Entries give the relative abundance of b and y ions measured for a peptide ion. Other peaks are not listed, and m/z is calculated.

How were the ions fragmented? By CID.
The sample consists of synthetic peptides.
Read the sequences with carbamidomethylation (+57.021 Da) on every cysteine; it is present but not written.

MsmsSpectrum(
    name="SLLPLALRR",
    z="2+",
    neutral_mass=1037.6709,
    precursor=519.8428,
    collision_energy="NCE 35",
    ms2=[(175.119, 18, "y1"), (201.123, 21, "b2"), (258.174, 1, "y4++"), (314.207, 7, "b3"), (331.220, 3, "y2"), (363.243, 100, "y6++"), (411.260, 10, "b4"), (419.785, 35, "y7++"), (444.304, 5, "y3"), (476.327, 5, "y8++"), (515.341, 1, "y4"), (524.344, 1, "b5"), (595.381, 2, "b6"), (628.425, 5, "y5"), (708.465, 50, "b7"), (725.478, 47, "y6"), (838.562, 3, "y7"), (864.567, 28, "b8"), (951.646, 1, "y8")]
)

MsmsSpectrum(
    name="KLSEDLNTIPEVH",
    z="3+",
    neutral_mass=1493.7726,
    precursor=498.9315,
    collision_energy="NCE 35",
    ms2=[(156.077, 1, "y1"), (241.124, 5, "y4++"), (242.186, 1, "b2"), (255.145, 2, "y2"), (287.148, 1, "b5++"), (297.666, 1, "y5++"), (329.218, 1, "b3"), (348.190, 1, "y6++"), (384.188, 1, "y3"), (400.711, 1, "b7++"), (405.211, 1, "y7++"), (451.235, 11, "b8++"), (458.261, 1, "b4"), (461.753, 1, "y8++"), (481.241, 100, "y4"), (507.777, 48, "b9++"), (519.267, 1, "y9++"), (556.303, 1, "b10++"), (573.288, 2, "b5"), (594.325, 3, "y5"), (620.825, 1, "b11++"), (670.359, 1, "b12++"), (683.846, 1, "y12++"), (686.372, 3, "b6"), (695.372, 2, "y6"), (800.415, 2, "b7"), (809.415, 1, "y7"), (901.463, 10, "b8"), (1014.547, 2, "b9")]
)

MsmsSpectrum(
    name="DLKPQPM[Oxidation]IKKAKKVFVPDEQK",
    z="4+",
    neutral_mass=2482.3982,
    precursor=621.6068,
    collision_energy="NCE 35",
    ms2=[(179.110, 1, "b3++"), (229.118, 5, "b2"), (260.124, 3, "y4++"), (275.171, 19, "y2"), (308.650, 8, "y5++"), (340.192, 2, "b6++"), (356.535, 7, "b9+++"), (357.213, 8, "b3"), (358.185, 6, "y6++"), (363.869, 4, "y9+++"), (399.234, 5, "b10+++"), (404.214, 23, "y3"), (406.568, 7, "y10+++"), (422.913, 10, "b11+++"), (430.247, 3, "y11+++"), (454.266, 5, "b4"), (465.611, 10, "b12+++"), (470.252, 21, "b8++"), (481.253, 8, "y8++"), (508.309, 58, "b13+++"), (515.643, 13, "y13+++"), (519.241, 5, "y4"), (534.299, 14, "b9++"), (541.332, 43, "b14+++"), (545.301, 17, "y9++"), (553.338, 8, "y14+++"), (582.325, 4, "b5"), (590.355, 61, "b15+++"), (598.347, 32, "b10++"), (602.350, 63, "y15+++"), (609.348, 93, "y10++"), (616.294, 27, "y5"), (633.866, 10, "b11++"), (634.701, 38, "y16+++"), (644.867, 16, "y11++"), (655.729, 6, "b17+++"), (677.387, 12, "y17+++"), (679.377, 14, "b6"), (694.071, 74, "b18+++"), (697.913, 22, "b12++"), (708.914, 18, "y12++"), (715.362, 42, "y6"), (737.085, 100, "b19+++"), (752.436, 47, "y19+++"), (761.961, 17, "b13++"), (772.962, 10, "y13++"), (779.771, 34, "b20+++"), (811.495, 16, "b14++"), (826.413, 8, "b7"), (829.504, 12, "y14++"), (862.430, 59, "y7"), (934.563, 7, "b16++"), (939.497, 5, "b8"), (951.548, 72, "y16++"), (961.499, 25, "y8"), (1015.577, 6, "y17++"), (1040.603, 2, "b18++"), (1067.592, 2, "b9"), (1089.594, 4, "y9"), (1195.687, 1, "b10"), (1266.724, 1, "b11"), (1288.726, 2, "y11")]
)

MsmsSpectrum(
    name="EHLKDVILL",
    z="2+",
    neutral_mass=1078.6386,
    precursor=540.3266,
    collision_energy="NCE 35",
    ms2=[(245.186, 38, "y2"), (267.109, 8, "b2"), (312.161, 4, "b5++"), (350.734, 1, "y6++"), (358.270, 3, "y3"), (361.695, 1, "b6++"), (380.193, 6, "b3"), (407.276, 1, "y7++"), (418.237, 11, "b7++"), (457.338, 10, "y4"), (474.779, 100, "b8++"), (508.288, 10, "b4"), (572.365, 1, "y5"), (623.315, 2, "b5"), (700.460, 11, "y6"), (722.383, 6, "b6"), (813.544, 14, "y7"), (835.467, 39, "b7"), (948.551, 12, "b8"), (950.603, 1, "y8")]
)

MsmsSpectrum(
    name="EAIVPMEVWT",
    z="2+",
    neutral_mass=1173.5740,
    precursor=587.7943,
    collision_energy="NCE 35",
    ms2=[(201.087, 7, "b2"), (306.145, 4, "y2"), (314.171, 22, "b3"), (405.213, 2, "y3"), (413.239, 41, "b4"), (510.292, 2, "b5"), (534.256, 3, "y4"), (641.333, 2, "b6"), (665.296, 1, "y5"), (762.349, 100, "y6"), (770.375, 9, "b7"), (861.417, 18, "y7"), (869.444, 13, "b8"), (974.502, 4, "y8"), (1045.539, 1, "y9"), (1055.523, 3, "b9")]
)